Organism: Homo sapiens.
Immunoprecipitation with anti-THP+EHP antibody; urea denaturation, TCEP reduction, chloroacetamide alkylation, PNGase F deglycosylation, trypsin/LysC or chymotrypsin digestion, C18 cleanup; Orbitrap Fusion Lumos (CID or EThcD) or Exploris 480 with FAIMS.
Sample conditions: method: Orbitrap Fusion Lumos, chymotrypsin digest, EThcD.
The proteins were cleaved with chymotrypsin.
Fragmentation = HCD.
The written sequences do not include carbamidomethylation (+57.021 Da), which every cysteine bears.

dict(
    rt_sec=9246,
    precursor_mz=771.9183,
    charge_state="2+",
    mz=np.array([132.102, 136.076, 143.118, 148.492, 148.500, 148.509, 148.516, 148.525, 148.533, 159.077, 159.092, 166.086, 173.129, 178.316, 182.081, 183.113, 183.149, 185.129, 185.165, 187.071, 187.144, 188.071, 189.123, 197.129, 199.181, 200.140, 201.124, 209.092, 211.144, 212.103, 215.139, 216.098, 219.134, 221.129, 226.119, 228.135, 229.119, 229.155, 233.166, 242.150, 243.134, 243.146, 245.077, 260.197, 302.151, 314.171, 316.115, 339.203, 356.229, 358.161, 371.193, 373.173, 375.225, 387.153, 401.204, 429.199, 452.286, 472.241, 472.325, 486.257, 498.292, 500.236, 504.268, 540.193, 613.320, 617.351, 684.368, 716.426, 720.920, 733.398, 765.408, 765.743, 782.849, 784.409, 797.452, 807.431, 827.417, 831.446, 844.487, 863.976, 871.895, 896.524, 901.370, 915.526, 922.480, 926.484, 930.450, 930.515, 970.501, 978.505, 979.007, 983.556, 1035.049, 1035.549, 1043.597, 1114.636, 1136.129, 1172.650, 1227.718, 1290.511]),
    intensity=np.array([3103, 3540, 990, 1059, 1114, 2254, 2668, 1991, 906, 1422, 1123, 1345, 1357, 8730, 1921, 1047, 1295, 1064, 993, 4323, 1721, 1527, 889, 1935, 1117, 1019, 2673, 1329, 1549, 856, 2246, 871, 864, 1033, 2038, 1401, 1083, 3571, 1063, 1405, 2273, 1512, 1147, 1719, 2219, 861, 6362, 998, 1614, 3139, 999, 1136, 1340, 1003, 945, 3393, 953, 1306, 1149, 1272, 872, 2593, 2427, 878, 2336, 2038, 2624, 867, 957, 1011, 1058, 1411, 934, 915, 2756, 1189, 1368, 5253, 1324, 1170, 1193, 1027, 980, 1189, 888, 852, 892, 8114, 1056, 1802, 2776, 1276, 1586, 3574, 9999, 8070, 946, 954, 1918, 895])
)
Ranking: {"ADELALVDVLEDKL": "50%", "ADELALVDVIEDKL": "50%"}
Annotation, assuming the first:
132.102  y1
159.077  a2
187.071  b2
260.197  y2
314.171  ELA internal
316.115  b3
358.161  DEL internal
373.173  EDK internal
375.225  y3
401.204  a4
429.199  b4
472.241  a5
486.257  y4-H2O
500.236  b5
504.268  y4
613.320  b6
617.351  y5
716.426  y6
827.417  b8
831.446  y7
926.484  b9
930.515  y8
1043.597  y9
1114.636  y10
1227.718  y11